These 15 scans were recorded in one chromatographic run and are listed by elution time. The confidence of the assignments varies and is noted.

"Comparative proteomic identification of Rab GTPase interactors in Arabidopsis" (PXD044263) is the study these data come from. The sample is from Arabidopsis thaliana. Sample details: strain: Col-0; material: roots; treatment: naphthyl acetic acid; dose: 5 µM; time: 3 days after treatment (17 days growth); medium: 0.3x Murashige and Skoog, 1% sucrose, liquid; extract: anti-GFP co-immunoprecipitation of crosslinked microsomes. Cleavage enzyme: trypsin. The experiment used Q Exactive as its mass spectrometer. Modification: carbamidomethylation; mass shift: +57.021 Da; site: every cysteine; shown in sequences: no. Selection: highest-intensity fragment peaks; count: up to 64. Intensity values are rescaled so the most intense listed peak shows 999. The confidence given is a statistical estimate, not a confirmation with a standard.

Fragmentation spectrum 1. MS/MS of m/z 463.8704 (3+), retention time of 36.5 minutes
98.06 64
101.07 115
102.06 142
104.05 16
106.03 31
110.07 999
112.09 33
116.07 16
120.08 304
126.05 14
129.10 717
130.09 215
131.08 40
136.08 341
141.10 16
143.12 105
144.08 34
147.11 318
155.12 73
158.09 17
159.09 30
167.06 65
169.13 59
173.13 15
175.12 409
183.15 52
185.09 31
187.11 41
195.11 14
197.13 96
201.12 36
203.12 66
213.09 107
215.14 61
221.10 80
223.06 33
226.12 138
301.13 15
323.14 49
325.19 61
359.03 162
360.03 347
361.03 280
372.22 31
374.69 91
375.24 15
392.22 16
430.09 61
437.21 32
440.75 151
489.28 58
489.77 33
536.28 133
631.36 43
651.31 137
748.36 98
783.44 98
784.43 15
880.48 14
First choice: M(ox)HYGHPDVFDR
Estimated confidence: 0.95
Share of listed intensity explained: 39% | Cleavages seen: 4 of 10 | Measured neutral mass: 1388.589 Da
Fragment annotation:
98.06 64 ?
101.07 115 ?
102.06 142 ?
104.05 16 imm M
106.03 31 ?
110.07 999 imm H
112.09 33 imm R-NH3
116.07 16 ?
120.08 304 imm F
126.05 14 ?
129.10 717 ?
130.09 215 ?
131.08 40 ?
136.08 341 imm Y
141.10 16 ?
143.12 105 ?
144.08 34 ?
147.11 318 ?
155.12 73 ?
158.09 17 y1-NH3
159.09 30 ?
167.06 65 ?
169.13 59 ?
173.13 15 ?
175.12 409 y1
183.15 52 ?
185.09 31 ?
187.11 41 ?
195.11 14 ?
197.13 96 ?
201.12 36 ?
203.12 66 ?
213.09 107 ?
215.14 61 ?
221.10 80 b2-CH4SO
223.06 33 ?
226.12 138 ?
301.13 15 ?
323.14 49 ?
325.19 61 ?
359.03 162 ?
360.03 347 ?
361.03 280 ?
372.22 31 ?
374.69 91 y6^2
375.24 15 ?
392.22 16 ?
430.09 61 ?
437.21 32 ?
440.75 151 ?
489.28 58 ?
489.77 33 ?
536.28 133 y4
631.36 43 ?
651.31 137 y5
748.36 98 y6
783.44 98 ?
784.43 15 ?
880.48 14 ?

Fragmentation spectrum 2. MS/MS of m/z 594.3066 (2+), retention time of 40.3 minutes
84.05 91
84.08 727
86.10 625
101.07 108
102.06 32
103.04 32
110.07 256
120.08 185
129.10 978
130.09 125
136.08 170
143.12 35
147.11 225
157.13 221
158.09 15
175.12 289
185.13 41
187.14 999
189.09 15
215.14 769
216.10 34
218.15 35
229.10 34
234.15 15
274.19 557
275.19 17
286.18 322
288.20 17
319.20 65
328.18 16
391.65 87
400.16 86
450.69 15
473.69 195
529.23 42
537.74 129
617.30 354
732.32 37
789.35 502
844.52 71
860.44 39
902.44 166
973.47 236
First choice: TLAIGDGGNDVR
Estimated confidence: 0.99
Share of listed intensity explained: 57% | Cleavages seen: 6 of 11 | Measured neutral mass: 1186.599 Da
Fragment annotation:
84.05 91 ?
84.08 727 ?
86.10 625 imm L/I
101.07 108 ?
102.06 32 ?
103.04 32 ?
110.07 256 ?
120.08 185 ?
129.10 978 ?
130.09 125 ?
136.08 170 ?
143.12 35 ?
147.11 225 ?
157.13 221 internal LA-CO
158.09 15 y1-NH3
175.12 289 y1
185.13 41 internal LA
187.14 999 a2
189.09 15 ?
215.14 769 b2
216.10 34 ?
218.15 35 ?
229.10 34 ?
234.15 15 ?
274.19 557 y2
275.19 17 ?
286.18 322 b3
288.20 17 ?
319.20 65 ?
328.18 16 ?
391.65 87 ?
400.16 86 ?
450.69 15 ?
473.69 195 ?
529.23 42 ?
537.74 129 ?
617.30 354 y6
732.32 37 ?
789.35 502 y8
844.52 71 ?
860.44 39 ?
902.44 166 y9
973.47 236 y10

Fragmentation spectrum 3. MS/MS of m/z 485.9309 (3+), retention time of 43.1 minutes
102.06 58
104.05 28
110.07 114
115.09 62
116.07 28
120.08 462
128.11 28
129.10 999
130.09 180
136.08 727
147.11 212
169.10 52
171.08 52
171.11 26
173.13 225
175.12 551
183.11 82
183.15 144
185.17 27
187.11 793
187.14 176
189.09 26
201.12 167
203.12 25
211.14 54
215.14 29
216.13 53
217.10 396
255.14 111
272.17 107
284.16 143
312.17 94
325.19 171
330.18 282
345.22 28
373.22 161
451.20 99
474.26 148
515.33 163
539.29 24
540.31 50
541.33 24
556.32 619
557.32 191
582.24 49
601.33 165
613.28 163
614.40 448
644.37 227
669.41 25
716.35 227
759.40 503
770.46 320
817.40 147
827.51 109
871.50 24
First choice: SKPINVTDDITPR
Estimated confidence: 0.90
Share of listed intensity explained: 15% | Cleavages seen: 8 of 12 | Measured neutral mass: 1454.771 Da
Fragment annotation:
102.06 58 ?
104.05 28 ?
110.07 114 ?
115.09 62 ?
116.07 28 ?
120.08 462 ?
128.11 28 ?
129.10 999 ?
130.09 180 ?
136.08 727 ?
147.11 212 ?
169.10 52 ?
171.08 52 ?
171.11 26 ?
173.13 225 ?
175.12 551 y1
183.11 82 ?
183.15 144 ?
185.17 27 ?
187.11 793 ?
187.14 176 ?
189.09 26 ?
201.12 167 ?
203.12 25 ?
211.14 54 ?
215.14 29 ?
216.13 53 b2
217.10 396 ?
255.14 111 y2-NH3
272.17 107 y2
284.16 143 ?
312.17 94 ?
325.19 171 ?
330.18 282 ?
345.22 28 ?
373.22 161 y3
451.20 99 ?
474.26 148 ?
515.33 163 ?
539.29 24 ?
540.31 50 b5
541.33 24 ?
556.32 619 ?
557.32 191 ?
582.24 49 ?
601.33 165 y5
613.28 163 ?
614.40 448 ?
644.37 227 ?
669.41 25 ?
716.35 227 y6
759.40 503 ?
770.46 320 ?
817.40 147 y7
827.51 109 ?
871.50 24 ?

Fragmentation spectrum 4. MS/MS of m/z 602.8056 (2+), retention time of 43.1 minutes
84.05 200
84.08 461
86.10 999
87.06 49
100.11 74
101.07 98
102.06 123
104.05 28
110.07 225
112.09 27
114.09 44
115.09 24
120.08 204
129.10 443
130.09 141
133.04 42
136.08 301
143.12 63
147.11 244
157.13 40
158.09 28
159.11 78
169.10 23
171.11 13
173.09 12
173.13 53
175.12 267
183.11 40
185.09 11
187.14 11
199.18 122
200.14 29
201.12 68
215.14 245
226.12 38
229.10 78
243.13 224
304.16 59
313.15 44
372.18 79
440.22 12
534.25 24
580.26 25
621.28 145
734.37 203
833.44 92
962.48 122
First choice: LEEVLSTEER
Estimated confidence: 0.99
Share of listed intensity explained: 50% | Cleavages seen: 7 of 9 | Measured neutral mass: 1203.597 Da
Fragment annotation:
84.05 200 imm E-H2O
84.08 461 ?
86.10 999 imm L/I
87.06 49 ?
100.11 74 ?
101.07 98 ?
102.06 123 imm E
104.05 28 ?
110.07 225 ?
112.09 27 imm R-NH3
114.09 44 ?
115.09 24 ?
120.08 204 ?
129.10 443 ?
130.09 141 ?
133.04 42 ?
136.08 301 ?
143.12 63 ?
147.11 244 ?
157.13 40 ?
158.09 28 y1-NH3
159.11 78 ?
169.10 23 ?
171.11 13 ?
173.09 12 ?
173.13 53 internal LS-CO
175.12 267 y1
183.11 40 internal LS-H2O
185.09 11 ?
187.14 11 ?
199.18 122 ?
200.14 29 ?
201.12 68 internal LS
215.14 245 a2
226.12 38 ?
229.10 78 ?
243.13 224 b2
304.16 59 y2
313.15 44 ?
372.18 79 b3
440.22 12 ?
534.25 24 y4
580.26 25 ?
621.28 145 y5
734.37 203 y6
833.44 92 y7
962.48 122 y8

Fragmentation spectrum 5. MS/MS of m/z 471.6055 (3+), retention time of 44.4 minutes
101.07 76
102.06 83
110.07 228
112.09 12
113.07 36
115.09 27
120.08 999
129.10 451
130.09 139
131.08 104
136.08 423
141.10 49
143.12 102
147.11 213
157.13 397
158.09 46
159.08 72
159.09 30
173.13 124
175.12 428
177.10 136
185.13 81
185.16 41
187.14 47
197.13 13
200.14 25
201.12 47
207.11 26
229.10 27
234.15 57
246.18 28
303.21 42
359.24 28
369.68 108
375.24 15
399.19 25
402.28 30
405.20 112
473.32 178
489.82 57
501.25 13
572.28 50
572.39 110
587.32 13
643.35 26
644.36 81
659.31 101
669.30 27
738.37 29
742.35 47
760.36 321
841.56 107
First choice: ASFEHGLVVAVKR
Estimated confidence: 0.99
Share of listed intensity explained: 42% | Cleavages seen: 9 of 12 | Measured neutral mass: 1411.795 Da
Fragment annotation:
101.07 76 ?
102.06 83 imm E
110.07 228 imm H
112.09 12 imm R-NH3
113.07 36 ?
115.09 27 ?
120.08 999 imm F
129.10 451 ?
130.09 139 ?
131.08 104 a2
136.08 423 ?
141.10 49 ?
143.12 102 ?
147.11 213 ?
157.13 397 ?
158.09 46 y1-NH3
159.08 72 b2
159.09 30 ?
173.13 124 ?
175.12 428 y1
177.10 136 ?
185.13 81 ?
185.16 41 ?
187.14 47 ?
197.13 13 ?
200.14 25 ?
201.12 47 ?
207.11 26 ?
229.10 27 ?
234.15 57 ?
246.18 28 ?
303.21 42 y2
359.24 28 ?
369.68 108 ?
375.24 15 ?
399.19 25 ?
402.28 30 y3
405.20 112 ?
473.32 178 y4
489.82 57 y9^2
501.25 13 ?
572.28 50 ?
572.39 110 y5
587.32 13 ?
643.35 26 ?
644.36 81 ?
659.31 101 ?
669.30 27 ?
738.37 29 ?
742.35 47 b7
760.36 321 ?
841.56 107 y8

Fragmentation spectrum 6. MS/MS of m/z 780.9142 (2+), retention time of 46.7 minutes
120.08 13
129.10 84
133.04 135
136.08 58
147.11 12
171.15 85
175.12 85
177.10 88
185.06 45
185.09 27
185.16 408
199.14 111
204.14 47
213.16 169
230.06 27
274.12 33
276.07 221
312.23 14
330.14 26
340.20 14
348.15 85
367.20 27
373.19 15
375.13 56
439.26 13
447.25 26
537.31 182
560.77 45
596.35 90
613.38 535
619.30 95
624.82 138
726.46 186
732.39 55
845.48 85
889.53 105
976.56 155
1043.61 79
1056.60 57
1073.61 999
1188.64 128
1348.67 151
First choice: IVCDPSYLPNKVR
Estimated confidence: 0.99
Share of listed intensity explained: 78% | Cleavages seen: 8 of 12 | Protein: Guanosine nucleotide diphosphate dissociation inhibitor 2 (GDI2, O24653) | Organism: Arabidopsis thaliana | Measured neutral mass: 1559.814 Da
Fragment annotation:
120.08 13 ?
129.10 84 ?
133.04 135 imm C(cam)
136.08 58 imm Y
147.11 12 ?
171.15 85 ?
175.12 85 y1
177.10 88 ?
185.06 45 ?
185.09 27 internal PS
185.16 408 a2
199.14 111 ?
204.14 47 ?
213.16 169 b2
230.06 27 ?
274.12 33 ?
276.07 221 internal CD
312.23 14 ?
330.14 26 internal PSY-H2O
340.20 14 ?
348.15 85 internal PSY
367.20 27 ?
373.19 15 b3
375.13 56 internal VCD
439.26 13 internal PNKV
447.25 26 ?
537.31 182 y9^2
560.77 45 ?
596.35 90 y5-NH3
613.38 535 y5
619.30 95 ?
624.82 138 ?
726.46 186 y6
732.39 55 ?
845.48 85 ?
889.53 105 y7
976.56 155 y8
1043.61 79 ?
1056.60 57 y9-NH3
1073.61 999 y9
1188.64 128 y10
1348.67 151 y11

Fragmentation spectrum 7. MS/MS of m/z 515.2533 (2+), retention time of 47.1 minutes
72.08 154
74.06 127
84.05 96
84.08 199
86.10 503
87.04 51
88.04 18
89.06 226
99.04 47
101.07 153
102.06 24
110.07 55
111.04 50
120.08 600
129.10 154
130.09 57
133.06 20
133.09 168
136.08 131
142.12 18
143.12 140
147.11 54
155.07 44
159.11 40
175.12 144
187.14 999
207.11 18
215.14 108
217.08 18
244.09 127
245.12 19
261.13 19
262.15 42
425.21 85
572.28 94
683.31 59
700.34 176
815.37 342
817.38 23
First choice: TLDQFYSR
Estimated confidence: 0.99
Share of listed intensity explained: 71% | Cleavages seen: 6 of 7 | Measured neutral mass: 1028.492 Da
Fragment annotation:
72.08 154 ?
74.06 127 a1
84.05 96 imm Q-NH3
84.08 199 ?
86.10 503 imm L/I
87.04 51 ?
88.04 18 imm D
89.06 226 ?
99.04 47 ?
101.07 153 imm Q
102.06 24 ?
110.07 55 ?
111.04 50 ?
120.08 600 imm F
129.10 154 ?
130.09 57 ?
133.06 20 ?
133.09 168 ?
136.08 131 imm Y
142.12 18 ?
143.12 140 ?
147.11 54 ?
155.07 44 ?
159.11 40 ?
175.12 144 y1
187.14 999 a2
207.11 18 ?
215.14 108 b2
217.08 18 ?
244.09 127 internal DQ
245.12 19 y2-NH3
261.13 19 ?
262.15 42 y2
425.21 85 y3
572.28 94 y4
683.31 59 y5-NH3
700.34 176 y5
815.37 342 y6
817.38 23 ?

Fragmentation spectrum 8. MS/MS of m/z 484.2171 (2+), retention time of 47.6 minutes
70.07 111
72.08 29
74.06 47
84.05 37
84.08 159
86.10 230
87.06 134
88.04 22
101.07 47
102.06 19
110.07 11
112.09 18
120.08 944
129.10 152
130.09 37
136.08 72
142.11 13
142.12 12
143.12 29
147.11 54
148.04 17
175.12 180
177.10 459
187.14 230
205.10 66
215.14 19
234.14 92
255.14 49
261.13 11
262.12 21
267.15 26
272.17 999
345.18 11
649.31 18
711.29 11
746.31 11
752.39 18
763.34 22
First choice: GFNFDDPR
Estimated confidence: 0.80
Lower-ranked matches: none of these [0.20]
Measured neutral mass: 966.420 Da
Fragment annotation:
70.07 111 imm P
72.08 29 ?
74.06 47 ?
84.05 37 ?
84.08 159 ?
86.10 230 ?
87.06 134 imm N
88.04 22 imm D
101.07 47 ?
102.06 19 ?
110.07 11 ?
112.09 18 imm R-NH3
120.08 944 imm F
129.10 152 ?
130.09 37 ?
136.08 72 ?
142.11 13 ?
142.12 12 ?
143.12 29 ?
147.11 54 ?
148.04 17 ?
175.12 180 y1
177.10 459 a2
187.14 230 ?
205.10 66 b2
215.14 19 ?
234.14 92 ?
255.14 49 y2-NH3
261.13 11 ?
262.12 21 internal FN
267.15 26 ?
272.17 999 y2
345.18 11 ?
649.31 18 ?
711.29 11 ?
746.31 11 y6-NH3
752.39 18 ?
763.34 22 y6

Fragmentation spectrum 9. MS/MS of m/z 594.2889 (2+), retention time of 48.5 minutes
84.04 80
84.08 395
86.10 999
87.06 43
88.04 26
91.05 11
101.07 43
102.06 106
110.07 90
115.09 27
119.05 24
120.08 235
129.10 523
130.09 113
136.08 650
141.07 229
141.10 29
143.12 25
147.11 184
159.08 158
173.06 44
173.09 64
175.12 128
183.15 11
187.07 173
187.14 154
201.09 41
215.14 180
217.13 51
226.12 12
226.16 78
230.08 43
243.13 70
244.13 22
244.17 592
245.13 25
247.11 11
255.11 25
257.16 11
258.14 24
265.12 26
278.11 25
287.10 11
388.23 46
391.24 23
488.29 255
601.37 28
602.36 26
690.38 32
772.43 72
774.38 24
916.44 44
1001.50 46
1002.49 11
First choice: ADGGDGNLPFPK
Estimated confidence: 0.99
Share of listed intensity explained: 64% | Cleavages seen: 7 of 11 | Measured neutral mass: 1186.563 Da
Fragment annotation:
84.04 80 ?
84.08 395 imm K-NH3
86.10 999 imm L/I
87.06 43 imm N
88.04 26 imm D
91.05 11 ?
101.07 43 ?
102.06 106 ?
110.07 90 ?
115.09 27 ?
119.05 24 ?
120.08 235 imm F
129.10 523 y1-H2O
130.09 113 y1-NH3
136.08 650 ?
141.07 229 ?
141.10 29 ?
143.12 25 ?
147.11 184 y1
159.08 158 a2
173.06 44 internal DG
173.09 64 ?
175.12 128 ?
183.15 11 ?
187.07 173 b2
187.14 154 ?
201.09 41 ?
215.14 180 ?
217.13 51 internal PF-CO
226.12 12 ?
226.16 78 y2-H2O
230.08 43 internal DGG
243.13 70 ?
244.13 22 ?
244.17 592 y2
245.13 25 internal PF
247.11 11 ?
255.11 25 ?
257.16 11 ?
258.14 24 ?
265.12 26 ?
278.11 25 ?
287.10 11 internal DGN
388.23 46 ?
391.24 23 y3
488.29 255 y4
601.37 28 y5
602.36 26 ?
690.38 32 ?
772.43 72 y7
774.38 24 ?
916.44 44 ?
1001.50 46 y10
1002.49 11 ?

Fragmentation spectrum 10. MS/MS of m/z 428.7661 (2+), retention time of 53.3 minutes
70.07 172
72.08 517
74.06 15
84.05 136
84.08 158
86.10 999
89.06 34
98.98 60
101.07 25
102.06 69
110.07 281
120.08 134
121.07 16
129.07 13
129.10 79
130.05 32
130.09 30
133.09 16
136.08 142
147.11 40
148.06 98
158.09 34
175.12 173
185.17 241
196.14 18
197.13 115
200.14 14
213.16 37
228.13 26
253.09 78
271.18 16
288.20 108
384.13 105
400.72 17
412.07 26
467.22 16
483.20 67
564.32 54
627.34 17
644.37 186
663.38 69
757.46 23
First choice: VINLELR
Estimated confidence: 0.90
Share of listed intensity explained: 58% | Cleavages seen: 4 of 6 | Measured neutral mass: 855.518 Da
Fragment annotation:
70.07 172 ?
72.08 517 imm V
74.06 15 ?
84.05 136 imm E-H2O
84.08 158 ?
86.10 999 imm L/I
89.06 34 ?
98.98 60 ?
101.07 25 ?
102.06 69 imm E
110.07 281 ?
120.08 134 ?
121.07 16 ?
129.07 13 ?
129.10 79 ?
130.05 32 ?
130.09 30 ?
133.09 16 ?
136.08 142 ?
147.11 40 ?
148.06 98 ?
158.09 34 y1-NH3
175.12 173 y1
185.17 241 a2
196.14 18 ?
197.13 115 ?
200.14 14 internal IN-CO
213.16 37 b2
228.13 26 internal IN
253.09 78 ?
271.18 16 y2-NH3
288.20 108 y2
384.13 105 ?
400.72 17 ?
412.07 26 ?
467.22 16 ?
483.20 67 ?
564.32 54 ?
627.34 17 y5-NH3
644.37 186 y5
663.38 69 ?
757.46 23 y6

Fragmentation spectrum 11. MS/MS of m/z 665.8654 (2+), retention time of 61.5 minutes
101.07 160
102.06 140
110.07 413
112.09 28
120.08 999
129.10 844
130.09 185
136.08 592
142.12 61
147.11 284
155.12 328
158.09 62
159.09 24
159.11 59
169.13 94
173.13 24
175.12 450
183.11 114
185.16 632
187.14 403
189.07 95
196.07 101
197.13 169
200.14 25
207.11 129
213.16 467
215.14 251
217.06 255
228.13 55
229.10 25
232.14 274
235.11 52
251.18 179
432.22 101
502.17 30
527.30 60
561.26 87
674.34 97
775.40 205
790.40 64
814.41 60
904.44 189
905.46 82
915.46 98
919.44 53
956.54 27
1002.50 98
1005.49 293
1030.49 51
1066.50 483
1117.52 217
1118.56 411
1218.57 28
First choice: LVLTETLEAEGR
Estimated confidence: 0.99
Share of listed intensity explained: 32% | Cleavages seen: 9 of 11 | Measured neutral mass: 1329.716 Da
Fragment annotation:
101.07 160 ?
102.06 140 imm E
110.07 413 ?
112.09 28 imm R-NH3
120.08 999 ?
129.10 844 ?
130.09 185 ?
136.08 592 ?
142.12 61 ?
147.11 284 ?
155.12 328 ?
158.09 62 y1-NH3
159.09 24 ?
159.11 59 ?
169.13 94 ?
173.13 24 ?
175.12 450 y1
183.11 114 ?
185.16 632 a2
187.14 403 ?
189.07 95 ?
196.07 101 ?
197.13 169 ?
200.14 25 ?
207.11 129 ?
213.16 467 b2
215.14 251 ?
217.06 255 ?
228.13 55 ?
229.10 25 ?
232.14 274 y2
235.11 52 ?
251.18 179 ?
432.22 101 y4
502.17 30 ?
527.30 60 ?
561.26 87 y5
674.34 97 y6
775.40 205 y7
790.40 64 ?
814.41 60 ?
904.44 189 y8
905.46 82 ?
915.46 98 ?
919.44 53 ?
956.54 27 ?
1002.50 98 ?
1005.49 293 y9
1030.49 51 ?
1066.50 483 ?
1117.52 217 ?
1118.56 411 y10
1218.57 28 ?

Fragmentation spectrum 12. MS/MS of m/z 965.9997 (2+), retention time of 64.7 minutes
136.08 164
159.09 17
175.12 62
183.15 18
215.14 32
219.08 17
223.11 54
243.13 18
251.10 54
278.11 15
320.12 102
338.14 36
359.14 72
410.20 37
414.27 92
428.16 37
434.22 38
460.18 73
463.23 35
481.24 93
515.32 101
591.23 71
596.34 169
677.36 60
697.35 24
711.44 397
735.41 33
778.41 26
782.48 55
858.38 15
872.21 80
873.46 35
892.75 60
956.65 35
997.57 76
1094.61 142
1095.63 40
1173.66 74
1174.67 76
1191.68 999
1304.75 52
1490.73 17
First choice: SYSMSALPPNTAPVTGPIK
Estimated confidence: 0.99
Share of listed intensity explained: 75% | Cleavages seen: 10 of 18 | Measured neutral mass: 1929.985 Da
Fragment annotation:
136.08 164 imm Y
159.09 17 ?
175.12 62 ?
183.15 18 ?
215.14 32 ?
219.08 17 internal SM
223.11 54 a2
243.13 18 ?
251.10 54 b2
278.11 15 ?
320.12 102 b3-H2O
338.14 36 b3
359.14 72 ?
410.20 37 internal PPNT
414.27 92 y4
428.16 37 ?
434.22 38 ?
460.18 73 ?
463.23 35 ?
481.24 93 internal PPNTA
515.32 101 y5
591.23 71 ?
596.34 169 y12^2
677.36 60 ?
697.35 24 ?
711.44 397 y7
735.41 33 ?
778.41 26 ?
782.48 55 y8
858.38 15 ?
872.21 80 ?
873.46 35 ?
892.75 60 ?
956.65 35 ?
997.57 76 y10
1094.61 142 y11
1095.63 40 ?
1173.66 74 y12-H2O
1174.67 76 y12-H2O M+1
1191.68 999 y12
1304.75 52 y13
1490.73 17 ?

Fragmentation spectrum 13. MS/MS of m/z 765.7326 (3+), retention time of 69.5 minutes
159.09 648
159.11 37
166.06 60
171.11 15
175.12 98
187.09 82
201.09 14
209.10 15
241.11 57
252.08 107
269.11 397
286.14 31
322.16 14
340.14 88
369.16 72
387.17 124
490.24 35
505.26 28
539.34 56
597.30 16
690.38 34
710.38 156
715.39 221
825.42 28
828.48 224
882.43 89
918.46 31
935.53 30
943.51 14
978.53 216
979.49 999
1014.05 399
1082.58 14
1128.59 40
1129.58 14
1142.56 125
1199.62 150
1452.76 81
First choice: MHASFIRPGGVAQDLPLGLCR
Estimated confidence: 0.90
Share of listed intensity explained: 60% | Cleavages seen: 9 of 20 | Measured neutral mass: 2294.176 Da
Fragment annotation:
159.09 648 ?
159.11 37 ?
166.06 60 ?
171.11 15 internal VA
175.12 98 y1
187.09 82 ?
201.09 14 ?
209.10 15 internal HA
241.11 57 a2
252.08 107 ?
269.11 397 b2
286.14 31 ?
322.16 14 ?
340.14 88 b3
369.16 72 ?
387.17 124 ?
490.24 35 b9-H2O^2
505.26 28 y4
539.34 56 ?
597.30 16 ?
690.38 34 ?
710.38 156 ?
715.39 221 y6
825.42 28 b7-H2O
828.48 224 y7
882.43 89 ?
918.46 31 ?
935.53 30 ?
943.51 14 y8
978.53 216 y18^2
979.49 999 b9-H2O
1014.05 399 y19^2
1082.58 14 y20^2
1128.59 40 ?
1129.58 14 ?
1142.56 125 ?
1199.62 150 ?
1452.76 81 y14
Another precursor seems to contribute: EAWYPGDLSYATR (2+, m/z 764.86): b2 201.09, b3 387.17, y5 597.30, y6 710.38, y8 882.43, y10 1142.56

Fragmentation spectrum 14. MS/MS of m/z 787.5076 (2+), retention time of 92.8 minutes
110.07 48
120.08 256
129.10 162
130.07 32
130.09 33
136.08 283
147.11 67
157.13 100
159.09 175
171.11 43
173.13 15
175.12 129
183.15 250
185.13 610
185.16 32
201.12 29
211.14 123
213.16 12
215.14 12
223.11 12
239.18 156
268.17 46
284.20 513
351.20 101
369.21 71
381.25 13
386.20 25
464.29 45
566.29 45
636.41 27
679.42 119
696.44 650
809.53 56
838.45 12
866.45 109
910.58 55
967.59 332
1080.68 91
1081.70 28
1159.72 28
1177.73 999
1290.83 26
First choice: IAVLPIGTIPPTLLR
Estimated confidence: 0.99
Share of listed intensity explained: 71% | Cleavages seen: 8 of 14 | Measured neutral mass: 1573.001 Da
Fragment annotation:
110.07 48 ?
120.08 256 ?
129.10 162 ?
130.07 32 ?
130.09 33 ?
136.08 283 ?
147.11 67 ?
157.13 100 a2
159.09 175 ?
171.11 43 internal AV
173.13 15 ?
175.12 129 y1
183.15 250 internal LP-CO
185.13 610 b2
185.16 32 internal VL-CO
201.12 29 ?
211.14 123 internal LP
213.16 12 internal VL
215.14 12 internal TI
223.11 12 ?
239.18 156 ?
268.17 46 internal PIG
284.20 513 b3
351.20 101 ?
369.21 71 internal PIGT
381.25 13 internal AVLP
386.20 25 ?
464.29 45 ?
566.29 45 ?
636.41 27 ?
679.42 119 y6-NH3
696.44 650 y6
809.53 56 y7
838.45 12 ?
866.45 109 ?
910.58 55 ?
967.59 332 y9
1080.68 91 y10
1081.70 28 ?
1159.72 28 y11-H2O
1177.73 999 y11
1290.83 26 y12

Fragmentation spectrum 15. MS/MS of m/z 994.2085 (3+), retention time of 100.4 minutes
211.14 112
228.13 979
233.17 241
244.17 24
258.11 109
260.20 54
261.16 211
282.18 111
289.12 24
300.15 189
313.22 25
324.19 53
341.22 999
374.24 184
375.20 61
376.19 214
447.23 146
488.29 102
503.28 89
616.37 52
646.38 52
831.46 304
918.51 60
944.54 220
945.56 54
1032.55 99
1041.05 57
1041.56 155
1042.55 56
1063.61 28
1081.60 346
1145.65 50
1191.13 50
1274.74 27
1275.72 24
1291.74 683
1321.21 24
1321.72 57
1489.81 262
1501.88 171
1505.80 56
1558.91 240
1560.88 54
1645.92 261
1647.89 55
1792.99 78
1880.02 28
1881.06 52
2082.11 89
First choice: NLIFLDALSNSFSGPLPIHLSQLENLK
Estimated confidence: 0.99
Share of listed intensity explained: 81% | Cleavages seen: 17 of 26 | Measured neutral mass: 2979.604 Da
Fragment annotation:
211.14 112 internal PL
228.13 979 b2
233.17 241 internal IF-CO
244.17 24 ?
258.11 109 ?
260.20 54 y2
261.16 211 internal IF
282.18 111 ?
289.12 24 internal SNS
300.15 189 internal LDA
313.22 25 a3
324.19 53 b3-NH3
341.22 999 b3
374.24 184 y3
375.20 61 ?
376.19 214 internal FLD
447.23 146 internal FLDA
488.29 102 b4
503.28 89 y4
616.37 52 y5
646.38 52 y11^2
831.46 304 y7
918.51 60 ?
944.54 220 y8
945.56 54 ?
1032.55 99 y19-NH3^2
1041.05 57 y19^2
1041.56 155 ?
1042.55 56 ?
1063.61 28 y9-H2O
1081.60 346 y9
1145.65 50 ?
1191.13 50 ?
1274.74 27 ?
1275.72 24 ?
1291.74 683 y11
1321.21 24 ?
1321.72 57 ?
1489.81 262 ?
1501.88 171 y13
1505.80 56 ?
1558.91 240 y14
1560.88 54 ?
1645.92 261 y15
1647.89 55 ?
1792.99 78 y16
1880.02 28 y17
1881.06 52 ?
2082.11 89 ?